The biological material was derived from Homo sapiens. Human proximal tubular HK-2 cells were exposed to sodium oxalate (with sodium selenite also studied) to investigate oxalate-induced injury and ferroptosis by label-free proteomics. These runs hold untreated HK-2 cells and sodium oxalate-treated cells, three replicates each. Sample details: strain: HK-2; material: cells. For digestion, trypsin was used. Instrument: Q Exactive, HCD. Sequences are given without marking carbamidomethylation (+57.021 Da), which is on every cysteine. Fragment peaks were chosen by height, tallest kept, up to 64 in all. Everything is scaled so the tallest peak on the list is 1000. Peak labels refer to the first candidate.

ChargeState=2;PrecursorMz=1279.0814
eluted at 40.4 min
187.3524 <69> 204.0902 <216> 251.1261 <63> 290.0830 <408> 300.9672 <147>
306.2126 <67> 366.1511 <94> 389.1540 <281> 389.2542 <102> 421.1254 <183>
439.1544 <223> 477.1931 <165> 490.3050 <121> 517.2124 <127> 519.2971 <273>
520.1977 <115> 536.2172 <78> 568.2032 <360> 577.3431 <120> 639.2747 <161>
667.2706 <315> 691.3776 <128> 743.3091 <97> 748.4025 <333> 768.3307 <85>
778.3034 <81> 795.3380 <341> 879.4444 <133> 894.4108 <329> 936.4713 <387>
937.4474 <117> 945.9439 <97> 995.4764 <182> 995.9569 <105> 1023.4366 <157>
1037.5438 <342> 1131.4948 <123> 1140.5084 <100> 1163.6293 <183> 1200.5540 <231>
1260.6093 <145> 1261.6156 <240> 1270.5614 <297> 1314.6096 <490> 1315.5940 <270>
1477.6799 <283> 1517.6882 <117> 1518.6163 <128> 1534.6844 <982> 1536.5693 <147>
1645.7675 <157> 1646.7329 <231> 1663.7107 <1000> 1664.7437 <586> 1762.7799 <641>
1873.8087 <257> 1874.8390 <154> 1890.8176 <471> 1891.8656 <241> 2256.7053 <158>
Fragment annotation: y_3 +NKK (389.2542), y_4 +T (490.3050), y_5 +S (577.3431), y_6 +N (691.3776), y_7 +G (748.4025), y_8 +M (879.4444), y_9 +G (936.4713), y_11 +YT (1200.5540), y_12 +N (1314.6096), y_13 +Y (1477.6799), y_14 +G (1534.6844), y_15 +E (1663.7107), y_16 +V (1762.7799), y_17++ +Q (945.9439), y_18++ +V (995.4764), b_3 +FMC (439.1544), b_4 +E (568.2032), b_5 +V (667.2706), b_6 +Q (795.3380), b_8 +VE (1023.4366), y_14-NH3 (1517.6882), y_15-H2O (1645.7675), y_15-NH3 (1646.7329), y_17-NH3 (1873.8087), y_17-NH3++ (937.4474), y_20-NH3++ (1131.4948), b_6-NH3 (778.3034), a_2 (251.1261), precursor-NH3++ (1270.5614), internal CE (290.0830), internal CEV (389.1540), internal MCE (421.1254), internal CEVQ (517.2124), internal MCEV (520.1977)
Candidates:
  FMCEVQVEGYNYTGMGNSTNKK (prob. 99%)
PTMs: only the fixed ones
Explained intensity: 65%
Backbone bonds with an ion: 16 of 21
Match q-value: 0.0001
Residues whose order the peaks leave open: F1-C3, Y12-T13, N20-K22